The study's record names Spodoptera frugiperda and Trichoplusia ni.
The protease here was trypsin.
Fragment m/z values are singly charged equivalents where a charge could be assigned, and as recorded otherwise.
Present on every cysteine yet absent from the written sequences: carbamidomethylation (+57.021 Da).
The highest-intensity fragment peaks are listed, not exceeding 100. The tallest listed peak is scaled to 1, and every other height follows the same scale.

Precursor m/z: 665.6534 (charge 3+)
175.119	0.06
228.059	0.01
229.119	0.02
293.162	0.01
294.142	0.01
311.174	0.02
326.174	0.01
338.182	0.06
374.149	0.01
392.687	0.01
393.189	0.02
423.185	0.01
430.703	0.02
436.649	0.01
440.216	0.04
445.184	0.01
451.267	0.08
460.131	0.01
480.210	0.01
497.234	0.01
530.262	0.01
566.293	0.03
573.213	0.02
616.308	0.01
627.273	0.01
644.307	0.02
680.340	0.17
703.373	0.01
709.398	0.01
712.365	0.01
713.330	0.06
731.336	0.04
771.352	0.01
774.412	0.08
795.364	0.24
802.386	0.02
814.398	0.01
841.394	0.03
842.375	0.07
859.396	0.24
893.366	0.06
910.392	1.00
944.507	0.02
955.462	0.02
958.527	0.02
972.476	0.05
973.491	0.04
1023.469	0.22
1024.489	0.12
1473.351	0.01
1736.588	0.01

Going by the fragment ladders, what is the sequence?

The precursor has m/z 665.6534 and charge 3+, which gives a neutral mass of 1993.938 Da.

From a start of water plus a proton (19.018), the y ions read from the C-terminal end:
y1 175.119: +156.101 = R
y2 338.182: +163.063 = Y
y3 451.267: +113.085 = L/I
y4 566.293: +115.026 = D
y5 680.340: +114.047 = N
y6 795.364: +115.024 = D
y7 910.392: +115.028 = D
y8 1023.469: +113.077 = L/I
Spacing between the final y ion and MH+: 971.48 = unidentified residues

b fragments, read from the N-terminus, starting with one proton (1.007):
b? 311.174: +310.167 = unidentified residues
b? 440.216: +129.042 = E
b? 497.234: +57.018 = G
b? 644.307: +147.073 = F
b? 731.336: +87.029 = S
b? 802.386: +71.050 = A
b? 859.396: +57.010 = G
b? 972.476: +113.080 = L/I

What the steps support is [gap 310.167]EGFSAGLLDDNDLYR; they leave the rest open. Leu and Ile weigh the same, so both are written L.

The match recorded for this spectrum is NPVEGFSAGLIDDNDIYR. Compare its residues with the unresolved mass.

Gap 310.167 -> NPV (310.164)
Total: 1993.938 Da calculated, 1993.938 Da from the precursor.

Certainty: 99%
Annotation: {"y1": 175.119, "y2": 338.182, "y3": 451.267, "y4": 566.293, "y5": 680.340, "y6": 795.364, "y7": 910.392, "y8": 1023.469, "b3": 311.174, "b4": 440.216, "b5": 497.234, "b6": 644.307, "b7": 731.336, "b8": 802.386, "b9": 859.396, "b10": 972.476, "y7-17": 893.366, "b3-18": 293.162, "b3-17": 294.142, "b4-17": 423.185, "b5-17": 480.210, "b6-17": 627.273, "b7-18": 713.330, "b9-18": 841.394, "b9-17": 842.375, "b10-17": 955.462, "a6": 616.308, "VE internal": 229.119, "PVE internal": 326.174, "DDND internal": 460.131, "PVEGF internal": 530.262}